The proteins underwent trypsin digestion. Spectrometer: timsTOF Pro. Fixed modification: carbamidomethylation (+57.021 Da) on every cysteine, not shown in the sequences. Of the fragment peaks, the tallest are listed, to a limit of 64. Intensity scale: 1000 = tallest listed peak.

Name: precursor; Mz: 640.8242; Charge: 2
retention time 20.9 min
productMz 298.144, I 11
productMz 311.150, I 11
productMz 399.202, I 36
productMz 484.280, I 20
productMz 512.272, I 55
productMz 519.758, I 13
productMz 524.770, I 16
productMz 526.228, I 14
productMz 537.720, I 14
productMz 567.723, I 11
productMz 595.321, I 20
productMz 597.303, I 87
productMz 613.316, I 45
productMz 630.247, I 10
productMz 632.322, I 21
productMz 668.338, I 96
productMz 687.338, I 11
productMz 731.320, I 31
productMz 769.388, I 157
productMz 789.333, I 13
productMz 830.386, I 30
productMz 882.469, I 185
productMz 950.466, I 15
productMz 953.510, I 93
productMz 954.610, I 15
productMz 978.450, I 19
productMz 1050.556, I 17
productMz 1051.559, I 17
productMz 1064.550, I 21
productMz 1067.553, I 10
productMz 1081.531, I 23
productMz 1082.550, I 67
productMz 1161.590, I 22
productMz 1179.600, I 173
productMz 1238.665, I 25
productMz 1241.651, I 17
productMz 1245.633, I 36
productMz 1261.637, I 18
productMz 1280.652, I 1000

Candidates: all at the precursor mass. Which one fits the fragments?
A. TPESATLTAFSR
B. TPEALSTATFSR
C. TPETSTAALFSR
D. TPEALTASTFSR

D
Matched fragment ions of the b and y series: 3 for A, 6 for B, 3 for C and 9 for D.

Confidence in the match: confident, 99%
Peak annotations: 597.303 -> y5+, 668.338 -> y6+, 769.388 -> y7+, 882.469 -> y8+, 953.510 -> y9+, 1082.550 -> y10+, 1179.600 -> y11+, 512.272 -> b5+, 613.316 -> b6+, 1064.550 -> y10-H2O+, 1161.590 -> y11-H2O+, 484.280 -> a5+, 632.322 -> precursor-NH3++, 1280.652 -> precursor+